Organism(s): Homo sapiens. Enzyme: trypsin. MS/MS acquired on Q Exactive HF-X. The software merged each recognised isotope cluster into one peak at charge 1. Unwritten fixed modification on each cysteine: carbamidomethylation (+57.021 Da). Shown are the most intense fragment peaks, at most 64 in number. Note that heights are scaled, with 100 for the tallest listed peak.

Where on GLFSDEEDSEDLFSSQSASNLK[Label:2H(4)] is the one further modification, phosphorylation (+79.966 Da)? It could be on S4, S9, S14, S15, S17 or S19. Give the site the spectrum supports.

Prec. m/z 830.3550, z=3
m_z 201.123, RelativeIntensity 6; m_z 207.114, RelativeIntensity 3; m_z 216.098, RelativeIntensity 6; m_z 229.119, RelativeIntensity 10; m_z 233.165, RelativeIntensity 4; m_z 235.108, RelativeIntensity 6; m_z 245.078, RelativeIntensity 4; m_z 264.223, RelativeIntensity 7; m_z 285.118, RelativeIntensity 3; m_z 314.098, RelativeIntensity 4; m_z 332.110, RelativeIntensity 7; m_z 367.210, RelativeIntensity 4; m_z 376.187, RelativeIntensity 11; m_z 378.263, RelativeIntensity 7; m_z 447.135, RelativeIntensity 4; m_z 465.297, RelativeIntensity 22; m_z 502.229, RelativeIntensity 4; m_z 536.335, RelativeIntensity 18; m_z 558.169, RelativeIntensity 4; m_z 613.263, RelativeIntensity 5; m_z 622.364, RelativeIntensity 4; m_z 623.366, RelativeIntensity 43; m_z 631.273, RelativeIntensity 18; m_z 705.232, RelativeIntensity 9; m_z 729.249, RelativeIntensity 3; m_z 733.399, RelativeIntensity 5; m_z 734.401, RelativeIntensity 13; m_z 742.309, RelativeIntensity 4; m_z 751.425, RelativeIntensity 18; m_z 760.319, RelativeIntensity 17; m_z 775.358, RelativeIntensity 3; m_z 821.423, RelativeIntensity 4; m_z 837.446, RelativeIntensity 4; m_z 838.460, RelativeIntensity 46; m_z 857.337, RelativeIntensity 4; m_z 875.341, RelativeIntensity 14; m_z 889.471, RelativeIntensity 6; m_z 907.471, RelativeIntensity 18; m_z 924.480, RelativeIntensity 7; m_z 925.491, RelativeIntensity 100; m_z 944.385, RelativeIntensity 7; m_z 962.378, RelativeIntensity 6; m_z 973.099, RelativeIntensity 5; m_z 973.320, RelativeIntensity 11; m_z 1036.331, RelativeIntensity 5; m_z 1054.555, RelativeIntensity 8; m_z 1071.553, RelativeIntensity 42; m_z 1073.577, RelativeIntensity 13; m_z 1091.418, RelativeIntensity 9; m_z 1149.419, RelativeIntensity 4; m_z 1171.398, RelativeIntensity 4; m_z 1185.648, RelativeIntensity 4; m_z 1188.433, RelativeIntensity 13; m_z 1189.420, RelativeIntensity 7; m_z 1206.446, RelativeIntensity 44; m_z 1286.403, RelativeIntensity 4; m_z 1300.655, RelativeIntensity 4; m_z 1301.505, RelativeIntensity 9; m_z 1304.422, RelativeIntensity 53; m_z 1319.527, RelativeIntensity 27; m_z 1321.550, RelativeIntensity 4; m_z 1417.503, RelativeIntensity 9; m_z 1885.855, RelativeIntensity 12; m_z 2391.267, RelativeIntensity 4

The modification sits at S4, so the peptide is GLFS[Phospho]DEEDSEDLFSSQSASNLK[Label:2H(4)]. Checked against b6 at 729.249 and b8 at 973.320: S4 fits, no fit for S9. There is a fit between y9 at 925.491, b8 at 973.320 and b11 at 1304.422 and S4, and none between y9 at 925.491, b8 at 973.320 and b11 at 1304.422 and S14. Agreement with y8 at 838.460, y9 at 925.491 and b11 at 1304.422 is found for S4 but not for S15.

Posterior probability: 99%
Annotation: 201.123 internal DL-CO | 207.114 internal FS-CO | 216.098 internal SQ | 229.119 internal DL | 235.108 internal FS | 245.078 internal DE | 264.223 y2 | 314.098 internal EDS-H2O | 332.110 internal EDS | 367.210 y7-H2O++ | 376.187 internal DLF | 378.263 y3 | 447.135 internal DSED | 465.297 y4 | 502.229 b5-H3PO4 | 536.335 y5 | 623.366 y6 | 631.273 b6-H3PO4 | 729.249 b6 | 734.401 y7-NH3 | 751.425 y7 | 760.319 b7-H3PO4 | 821.423 y8-NH3 | 838.460 y8 | 875.341 b8-H3PO4 | 907.471 y9-H2O | 925.491 y9 | 962.378 b9-H3PO4 | 973.320 b8 | 1054.555 y10-H2O | 1091.418 b10-H3PO4 | 1185.648 y11 | 1206.446 b11-H3PO4 | 1286.403 b11-H2O | 1304.422 b11 | 1319.527 b12-H3PO4 | 1417.503 b12